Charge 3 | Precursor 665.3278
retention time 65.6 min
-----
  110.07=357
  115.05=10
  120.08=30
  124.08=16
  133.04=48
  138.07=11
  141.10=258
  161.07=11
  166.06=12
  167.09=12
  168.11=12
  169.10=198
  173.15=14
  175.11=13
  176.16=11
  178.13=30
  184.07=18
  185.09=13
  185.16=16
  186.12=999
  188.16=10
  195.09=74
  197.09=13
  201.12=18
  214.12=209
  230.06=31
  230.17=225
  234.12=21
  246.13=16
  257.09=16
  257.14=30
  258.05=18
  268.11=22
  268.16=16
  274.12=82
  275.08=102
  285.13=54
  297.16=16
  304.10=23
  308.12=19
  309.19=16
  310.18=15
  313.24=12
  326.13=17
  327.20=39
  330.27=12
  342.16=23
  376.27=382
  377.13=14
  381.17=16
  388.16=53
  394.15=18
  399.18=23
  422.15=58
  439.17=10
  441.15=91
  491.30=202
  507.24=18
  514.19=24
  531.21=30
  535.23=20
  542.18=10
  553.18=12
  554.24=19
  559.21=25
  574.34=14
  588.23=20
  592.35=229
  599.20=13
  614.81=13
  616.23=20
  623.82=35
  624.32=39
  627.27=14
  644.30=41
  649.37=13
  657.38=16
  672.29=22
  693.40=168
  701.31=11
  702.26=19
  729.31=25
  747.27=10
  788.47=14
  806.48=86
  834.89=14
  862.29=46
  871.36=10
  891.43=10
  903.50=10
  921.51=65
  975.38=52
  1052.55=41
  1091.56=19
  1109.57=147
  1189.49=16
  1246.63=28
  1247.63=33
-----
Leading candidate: NVLC[+57.0215]NFHGMDLTTDK[+229.1629] (very strong)
PTMs: carbamidomethylation on C4 and a TMT 6/10/11-plex tag on K15 | Chemical formula: C82[13C]4H137N22[15N]O27S2 | Calculated monoisotopic mass: 1992.9600 Da | Precursor mass error: +0.8 ppm | Bond coverage: 11 of 14 | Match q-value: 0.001 | From protein: Small ribosomal subunit protein eS1 (RpS3A, P55830)
Fragment matches: 110.07 = imm. H, 120.08 = imm. F, 133.04 = imm. C(cam), 167.09 = internal-HG-CO, 186.12 = a2, 195.09 = internal-HG, 197.09 = b2-NH3, 214.12 = b2, 230.17 = cleaved tag, 246.13 = internal-LC[+57.0215]-CO, 257.14 = internal-FH-CO, 274.12 = internal-LC[+57.0215], 275.08 = internal-C[+57.0215]N, 285.13 = internal-FH, 304.10 = internal-GMD, 309.19 = b3-H2O, 310.18 = b3-NH3, 326.13 = internal-HGM, 327.20 = b3, 342.16 = internal-FHG, 376.27 = y1, 388.16 = internal-LC[+57.0215]N, 399.18 = internal-NFH, 422.15 = internal-C[+57.0215]NF, 441.15 = internal-HGMD, 491.30 = y2, 535.23 = internal-LC[+57.0215]NF, 559.21 = internal-C[+57.0215]NFH, 574.34 = y3-H2O, 592.35 = y3, 614.81 = y9-H2O++, 623.82 = y9++, 624.32 = y9++ 13C, 693.40 = y4, 788.47 = y5-H2O, 806.48 = y5, 903.50 = y6-H2O, 921.51 = y6, 1052.55 = y7, 1091.56 = y8-H2O, 1109.57 = y8, 1246.63 = y9, 1247.63 = y9 13C

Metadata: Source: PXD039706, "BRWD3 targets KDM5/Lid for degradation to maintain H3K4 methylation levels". Organism of origin: Drosophila melanogaster. Sample conditions: material: embryos; time: 18-24 h after egg laying; extract: anti-HA immunoprecipitation; mixed conditions: BRWD3-HA IP and Oregon-R control IP, 3 replicates each. Protease used: trypsin. Fragmentation was carried out by HCD, with Orbitrap Fusion as the instrument.